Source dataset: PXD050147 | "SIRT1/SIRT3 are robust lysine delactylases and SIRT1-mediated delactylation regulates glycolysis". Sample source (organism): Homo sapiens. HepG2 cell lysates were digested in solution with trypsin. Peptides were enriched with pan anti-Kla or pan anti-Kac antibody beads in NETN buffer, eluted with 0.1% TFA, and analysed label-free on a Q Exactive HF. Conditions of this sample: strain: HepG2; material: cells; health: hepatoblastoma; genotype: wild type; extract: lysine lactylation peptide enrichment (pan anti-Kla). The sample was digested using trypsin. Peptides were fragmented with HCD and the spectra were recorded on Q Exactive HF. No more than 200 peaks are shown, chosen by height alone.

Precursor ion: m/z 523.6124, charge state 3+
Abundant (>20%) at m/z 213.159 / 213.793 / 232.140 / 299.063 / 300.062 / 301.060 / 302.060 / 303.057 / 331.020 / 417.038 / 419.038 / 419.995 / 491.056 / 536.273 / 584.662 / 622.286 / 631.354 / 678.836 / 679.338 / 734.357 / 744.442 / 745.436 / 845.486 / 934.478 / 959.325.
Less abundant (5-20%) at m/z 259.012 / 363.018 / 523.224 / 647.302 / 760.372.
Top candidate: LVIGDHK[Lactyl]STSHFR (low, 40%)
Measured neutral mass: 1567.815 Da
Fragment annotation: 213.159: b2; 536.273: y8^2; 622.286: y10^2; 678.836: y11^2; 679.338: y11^2+i; 734.357: y6; 934.478: y7